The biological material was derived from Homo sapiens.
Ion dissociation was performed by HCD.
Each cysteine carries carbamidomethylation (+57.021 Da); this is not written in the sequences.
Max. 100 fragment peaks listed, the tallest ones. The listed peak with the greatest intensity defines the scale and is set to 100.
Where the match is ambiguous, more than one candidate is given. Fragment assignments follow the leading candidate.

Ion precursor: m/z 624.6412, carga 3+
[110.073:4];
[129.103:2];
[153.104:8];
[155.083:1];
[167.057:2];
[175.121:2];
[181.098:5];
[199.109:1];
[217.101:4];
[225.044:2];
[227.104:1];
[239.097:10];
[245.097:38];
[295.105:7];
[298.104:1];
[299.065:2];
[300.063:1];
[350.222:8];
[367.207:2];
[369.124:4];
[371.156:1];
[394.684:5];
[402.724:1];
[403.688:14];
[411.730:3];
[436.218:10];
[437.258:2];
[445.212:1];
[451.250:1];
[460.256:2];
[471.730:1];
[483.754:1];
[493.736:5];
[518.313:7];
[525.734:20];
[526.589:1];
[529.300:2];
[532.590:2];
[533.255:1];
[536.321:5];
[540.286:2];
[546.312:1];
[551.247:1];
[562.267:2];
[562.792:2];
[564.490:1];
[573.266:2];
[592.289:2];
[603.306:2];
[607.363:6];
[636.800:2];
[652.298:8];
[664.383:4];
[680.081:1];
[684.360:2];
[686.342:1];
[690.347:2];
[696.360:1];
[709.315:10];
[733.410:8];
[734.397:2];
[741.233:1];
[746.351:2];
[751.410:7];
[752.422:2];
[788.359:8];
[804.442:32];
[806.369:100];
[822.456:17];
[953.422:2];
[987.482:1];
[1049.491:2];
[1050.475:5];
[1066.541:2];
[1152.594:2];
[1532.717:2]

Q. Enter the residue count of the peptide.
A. The peptide has 19 residues.

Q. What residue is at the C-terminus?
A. Arginine (R)

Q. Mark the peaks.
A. H immonium = 110.073 | PG internal = 155.083 | y1 = 175.121 | PM(ox)-CO internal = 217.101 | PM(ox) internal = 245.097 | b3 = 350.222 | b8-H2O++ = 367.207 | PGTD internal = 371.156 | y8-H2O++ = 394.684 | b9-H2O++ = 402.724 | y8++ = 403.688 | b9++ = 411.730 | y4 = 436.218 | b4 = 437.258 | b10-H2O++ = 451.250 | b10++ = 460.256 | y10-CH4SO++ = 493.736 | b5-H2O = 518.313 | y10++ = 525.734 | b5 = 536.321 | y5 = 551.247 | p-CH4SO+++ = 603.306 | b6 = 607.363 | y6 = 652.298 | b7 = 664.383 | y7 = 709.315 | b8-H2O = 733.410 | b8 = 751.410 | y8-H2O = 788.359 | b9-H2O = 804.442 | y8 = 806.369 | b9 = 822.456 | b11 = 1066.541

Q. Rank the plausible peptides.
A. VLHSVAGSAPM(ox)PGTDSSSR
Match probability: 0.99
Not ruled out: none